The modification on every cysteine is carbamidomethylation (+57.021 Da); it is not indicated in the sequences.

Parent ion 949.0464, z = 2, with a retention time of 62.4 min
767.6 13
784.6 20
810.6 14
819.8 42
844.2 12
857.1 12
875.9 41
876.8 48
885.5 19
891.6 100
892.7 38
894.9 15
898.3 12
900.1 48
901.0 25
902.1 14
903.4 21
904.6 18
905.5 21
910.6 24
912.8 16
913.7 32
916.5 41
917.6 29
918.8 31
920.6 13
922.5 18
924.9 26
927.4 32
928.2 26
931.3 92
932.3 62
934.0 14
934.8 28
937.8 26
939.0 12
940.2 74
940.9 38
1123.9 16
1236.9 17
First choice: YAGAAVKIENKEHLILK (prob. 90%)
Mods: none | Theoretical neutral mass: 1896.0833 Da | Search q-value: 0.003 | From protein: Co-chaperonin GroES (groES, O51683) | Residues: 64-80 | Taxon: Borreliella burgdorferi | Order not fixed by the main ion series: Y1-K7, I8-E9, N10-K17
Ions assigned:
b9-18 885.5
b9 903.4
p-18(2+) 940.2
y10 1236.9

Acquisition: The sample analysed here came from Borreliella burgdorferi. Sample details: run type: fraction series; strain: B31-5A4; material: cell lysate; medium: BSK-II medium; extract: glycerol gradient 10-40% fraction; fraction: fraction 1. Digestion enzyme: trypsin. Note that the data were acquired on LTQ Orbitrap Velos with CID fragmentation. Low-resolution MS/MS; allow 0.5 m/z on fragment masses.